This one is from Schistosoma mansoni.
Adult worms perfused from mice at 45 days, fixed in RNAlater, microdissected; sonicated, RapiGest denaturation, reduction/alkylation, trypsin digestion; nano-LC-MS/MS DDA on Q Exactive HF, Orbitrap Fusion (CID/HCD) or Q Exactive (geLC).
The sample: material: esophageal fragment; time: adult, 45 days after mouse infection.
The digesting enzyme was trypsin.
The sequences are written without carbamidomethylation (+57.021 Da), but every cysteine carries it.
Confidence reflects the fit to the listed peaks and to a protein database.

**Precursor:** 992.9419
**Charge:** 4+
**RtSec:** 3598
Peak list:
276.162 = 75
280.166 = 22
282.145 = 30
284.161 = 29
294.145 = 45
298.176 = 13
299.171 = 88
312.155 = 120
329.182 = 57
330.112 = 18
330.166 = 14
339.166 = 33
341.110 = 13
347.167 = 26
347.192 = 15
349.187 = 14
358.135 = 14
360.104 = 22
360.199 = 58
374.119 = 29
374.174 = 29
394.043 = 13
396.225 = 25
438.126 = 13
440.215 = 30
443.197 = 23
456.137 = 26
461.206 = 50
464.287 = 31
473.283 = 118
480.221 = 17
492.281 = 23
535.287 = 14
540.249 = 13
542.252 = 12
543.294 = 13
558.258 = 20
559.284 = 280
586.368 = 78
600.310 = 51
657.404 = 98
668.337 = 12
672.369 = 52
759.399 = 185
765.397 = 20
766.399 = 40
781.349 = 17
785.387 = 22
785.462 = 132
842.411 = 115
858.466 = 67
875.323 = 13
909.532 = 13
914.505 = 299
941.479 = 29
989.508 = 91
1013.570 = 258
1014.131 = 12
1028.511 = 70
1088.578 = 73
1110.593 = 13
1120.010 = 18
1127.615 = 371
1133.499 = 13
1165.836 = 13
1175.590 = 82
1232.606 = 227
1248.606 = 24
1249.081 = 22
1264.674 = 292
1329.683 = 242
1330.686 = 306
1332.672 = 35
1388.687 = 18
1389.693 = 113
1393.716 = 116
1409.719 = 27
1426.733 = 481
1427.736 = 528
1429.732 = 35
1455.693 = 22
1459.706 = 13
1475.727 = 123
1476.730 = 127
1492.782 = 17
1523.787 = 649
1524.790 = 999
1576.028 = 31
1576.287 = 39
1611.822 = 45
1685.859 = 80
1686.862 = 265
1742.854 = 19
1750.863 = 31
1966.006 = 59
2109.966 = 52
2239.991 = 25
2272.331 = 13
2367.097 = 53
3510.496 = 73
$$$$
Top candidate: ESLQNDDEEGENIEKEDEDEEVEHNVEQAIINAR [high]
Mods: none
Elemental formula: C160H250N46O72
Calculated monoisotopic mass: 3967.7315 Da
Precursor mass error: +1.8 ppm
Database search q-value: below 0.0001
Source protein: Protein phosphatase inhibitor 2 (G4VPT3)
Residues: 129-162
Neutral mass: 3967.738 Da
Ions assigned:
y10	1127.615
y8	914.505
y11	1264.674
y9	1013.570
y7	785.462
b3-H2O	312.155
y4	473.283
y12	1393.716
y6	657.404
INA internal	299.171
y5	586.368
y3	360.199
SLQ internal	329.182
y20	2367.097
y18	2109.966
y15	1750.863
b4-H2O	440.215
DEE internal	374.119
DDE internal	360.104
y19^2	1120.010
y13	1492.782
VEHN internal	480.221
b3	330.166
QND internal	358.135
y10-NH3	1110.593
Further peaks fit a co-eluting peptide: IEMSPPPGSVMVSLPGETR/2 at m/z 992.50, with b3 374.174, b4 461.206, b5 558.258, y5 559.284, y6 672.369, y7 759.399, y8 858.466, y9 989.508, y10 1088.578, y13 1329.683, y14 1426.733, y15 1523.787